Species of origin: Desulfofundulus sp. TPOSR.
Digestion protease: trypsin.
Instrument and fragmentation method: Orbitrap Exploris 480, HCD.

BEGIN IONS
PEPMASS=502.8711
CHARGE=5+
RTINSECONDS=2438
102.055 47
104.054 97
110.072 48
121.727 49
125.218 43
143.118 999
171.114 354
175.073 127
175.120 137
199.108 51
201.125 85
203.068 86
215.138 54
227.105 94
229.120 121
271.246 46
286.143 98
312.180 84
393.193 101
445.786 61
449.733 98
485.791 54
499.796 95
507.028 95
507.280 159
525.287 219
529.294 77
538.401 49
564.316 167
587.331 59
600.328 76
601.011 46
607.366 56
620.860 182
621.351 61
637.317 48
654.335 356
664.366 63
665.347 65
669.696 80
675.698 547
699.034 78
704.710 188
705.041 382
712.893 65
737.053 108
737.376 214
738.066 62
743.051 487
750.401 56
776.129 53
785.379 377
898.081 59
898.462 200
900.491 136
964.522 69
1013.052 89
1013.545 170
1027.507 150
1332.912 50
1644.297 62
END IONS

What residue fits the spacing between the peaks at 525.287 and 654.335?
Observed 129.048, residue mass 129.043, matched to glutamate (E).

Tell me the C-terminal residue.
It is arginine (R).

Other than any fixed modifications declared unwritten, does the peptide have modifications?
Negative.

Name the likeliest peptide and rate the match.
IGLDSPEAVRKGFIEIMENVHR [99%]

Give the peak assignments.
143.118 [a2], 675.698 [y17^3], 743.051 [y19^3], 705.041 [y18^3 iso1], 785.379 [y6], 654.335 [y5], 171.114 [b2], 525.287 [y4], 898.462 [y7], 704.710 [y18^3], 1013.545 [y17^2 iso1], 507.280 [y4-H2O], 1027.507 [y8], 175.120 [y1], 175.073 [internal DS-CO], 229.120 [internal LD], 393.193 [y6^2], 286.143 [internal GLD], 449.733 [y7^2], 104.054 [imm. M], 227.105 [internal PE], 1013.052 [y17^2], 203.068 [internal DS], 201.125 [internal LD-CO], 312.180 [y2], 600.328 [y15^3], 964.522 [y16^2], 199.108 [internal PE-CO], 110.072 [imm. H], 637.317 [y5-NH3], 102.055 [imm. E]

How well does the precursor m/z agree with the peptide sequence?
Error +3.2 ppm vs. calculated m/z 502.8695.

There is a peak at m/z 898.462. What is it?
That peak, m/z 898.462, is y7: the last 7 residues (IMENVHR), charge 1+.